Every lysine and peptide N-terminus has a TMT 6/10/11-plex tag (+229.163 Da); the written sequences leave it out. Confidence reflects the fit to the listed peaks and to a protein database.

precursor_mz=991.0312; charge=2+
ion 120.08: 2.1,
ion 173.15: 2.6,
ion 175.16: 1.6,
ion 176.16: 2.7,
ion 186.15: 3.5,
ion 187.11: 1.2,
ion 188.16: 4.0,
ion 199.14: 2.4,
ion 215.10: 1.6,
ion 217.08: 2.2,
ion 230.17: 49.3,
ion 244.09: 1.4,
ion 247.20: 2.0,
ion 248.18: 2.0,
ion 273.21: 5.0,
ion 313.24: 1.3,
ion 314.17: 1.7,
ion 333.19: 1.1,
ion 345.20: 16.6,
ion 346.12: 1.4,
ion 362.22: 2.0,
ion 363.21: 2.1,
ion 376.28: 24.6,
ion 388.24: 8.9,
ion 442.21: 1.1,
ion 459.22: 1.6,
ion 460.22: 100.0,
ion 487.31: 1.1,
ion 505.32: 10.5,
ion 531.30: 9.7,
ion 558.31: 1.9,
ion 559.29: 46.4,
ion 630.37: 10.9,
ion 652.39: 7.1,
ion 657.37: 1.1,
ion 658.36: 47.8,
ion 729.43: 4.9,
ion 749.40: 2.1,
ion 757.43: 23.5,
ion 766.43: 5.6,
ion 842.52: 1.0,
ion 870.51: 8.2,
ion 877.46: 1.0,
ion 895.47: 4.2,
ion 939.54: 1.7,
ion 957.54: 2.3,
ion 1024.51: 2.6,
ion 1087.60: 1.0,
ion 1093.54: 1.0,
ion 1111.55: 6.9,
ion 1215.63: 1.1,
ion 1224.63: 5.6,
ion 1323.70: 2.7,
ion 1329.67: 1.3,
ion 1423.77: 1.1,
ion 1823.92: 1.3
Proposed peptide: DDVVVLSEENFEK, 0.99
Elemental formula: C82[13C]8H143N17[15N]2O30 | Calculated monoisotopic mass: 1980.0457 Da | Error: +1.1 ppm | Share of listed intensity explained: 90% | Bond coverage: 12 of 12 | Neutral mass: 1980.048 Da | Order taken from the database: none
Fragment assignments:
b2	460.22
intact tag	230.17
b4	658.36
b3	559.29
y1	376.28
b5	757.43
b1	345.20
a4	630.37
y2	505.32
a3	531.30
b6	870.51
y3	652.39
y7	1111.55
y4	766.43
y8	1224.63
a5	729.43
y5	895.47
y9	1323.70
y6	1024.51
int(VV)	199.14
b7	957.54
int(SE)	217.08
imm(F)	120.08
y4-NH3	749.40
int(DVV)	314.17
b7-H2O	939.54
int(DV)	215.10
int(SEE)	346.12
int(EN)	244.09
b10	1329.67
int(DV-CO)	187.11
y2-H2O	487.31
b9	1215.63
b2-H2O	442.21
y5-H2O	877.46
a6	842.52
y7-H2O	1093.54

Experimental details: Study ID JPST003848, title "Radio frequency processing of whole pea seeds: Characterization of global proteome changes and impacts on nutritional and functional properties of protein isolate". Organism of origin: Lathyrus oleraceus subsp. oleraceus. Experimental condition: material: seed protein isolate. Cleaved with trypsin. Instrument used: Q Exactive. Fragmentation used: HCD.